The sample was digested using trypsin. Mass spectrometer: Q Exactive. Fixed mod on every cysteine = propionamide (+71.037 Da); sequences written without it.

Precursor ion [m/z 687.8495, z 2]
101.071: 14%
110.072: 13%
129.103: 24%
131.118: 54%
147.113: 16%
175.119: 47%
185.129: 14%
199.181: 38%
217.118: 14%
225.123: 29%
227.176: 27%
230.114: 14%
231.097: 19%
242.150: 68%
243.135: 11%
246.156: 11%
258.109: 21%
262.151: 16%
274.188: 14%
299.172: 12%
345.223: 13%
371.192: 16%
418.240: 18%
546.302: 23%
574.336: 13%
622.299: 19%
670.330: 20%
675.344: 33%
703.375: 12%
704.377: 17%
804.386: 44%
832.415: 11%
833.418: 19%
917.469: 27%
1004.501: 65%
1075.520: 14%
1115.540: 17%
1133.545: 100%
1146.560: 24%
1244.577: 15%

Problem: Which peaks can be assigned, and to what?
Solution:
- y1, 175.119
- y2, 262.151
- y4, 418.240
- y5, 546.302
- y6, 675.344
- y7, 804.386
- y8, 917.469
- y9, 1004.501
- y10, 1133.545
- b2, 242.150
- b3, 371.192
- y10-H2O, 1115.540
- y11-NH3, 1244.577
- y11-H2O^2+, 622.299
- b2-NH3, 225.123
- internal QE-CO, 230.114
- internal LE, 243.135
- internal QE, 258.109
- imm Q, 101.071

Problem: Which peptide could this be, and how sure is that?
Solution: LQESLEEQGVSR (secure)

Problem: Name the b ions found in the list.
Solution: b2 and b3.

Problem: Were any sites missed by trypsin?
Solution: There are none.

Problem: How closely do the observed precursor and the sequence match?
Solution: With a calculated m/z of 687.8466, the error comes to +4.2 ppm.